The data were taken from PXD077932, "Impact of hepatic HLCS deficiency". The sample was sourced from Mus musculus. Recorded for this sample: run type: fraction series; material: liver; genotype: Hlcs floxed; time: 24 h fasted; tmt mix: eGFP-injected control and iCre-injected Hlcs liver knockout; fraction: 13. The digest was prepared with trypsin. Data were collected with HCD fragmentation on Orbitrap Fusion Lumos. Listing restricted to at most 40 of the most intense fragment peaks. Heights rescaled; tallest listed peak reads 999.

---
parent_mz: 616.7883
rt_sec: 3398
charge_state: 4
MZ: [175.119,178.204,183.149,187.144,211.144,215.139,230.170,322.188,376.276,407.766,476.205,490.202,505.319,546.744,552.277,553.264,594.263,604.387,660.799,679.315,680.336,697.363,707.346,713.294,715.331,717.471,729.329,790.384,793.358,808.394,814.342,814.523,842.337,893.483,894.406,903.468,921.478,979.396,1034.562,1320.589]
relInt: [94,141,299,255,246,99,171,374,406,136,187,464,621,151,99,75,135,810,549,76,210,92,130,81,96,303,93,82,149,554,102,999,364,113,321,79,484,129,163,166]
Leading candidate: [TMT6plex]-YC[Carbamidomethyl]C[Carbamidomethyl]EHLLDHITNNQDFR (99%)
Formula: C102[13C]4H159N30[15N]O33S2
Backbone bonds with an ion: 12 of 16
Protein match: Protein phosphatase 1A (Ppm1a, P49443)
Species: Mus musculus
Order not shown by the fragments: Y1-C2, L7-D8, N13-D15
Explained peaks: y1 (175.119) | tag ion (230.170) | y2 (322.188) | b5^2 (490.202) | b6^2 (546.744) | b2 (553.264) | b8^2 (660.799) | y5 (679.315) | b3 (713.294) | b9^2 (729.329) | y6 (793.358) | a4 (814.342) | b4 (842.337) | y7 (894.406) | b5 (979.396) | b8 (1320.589)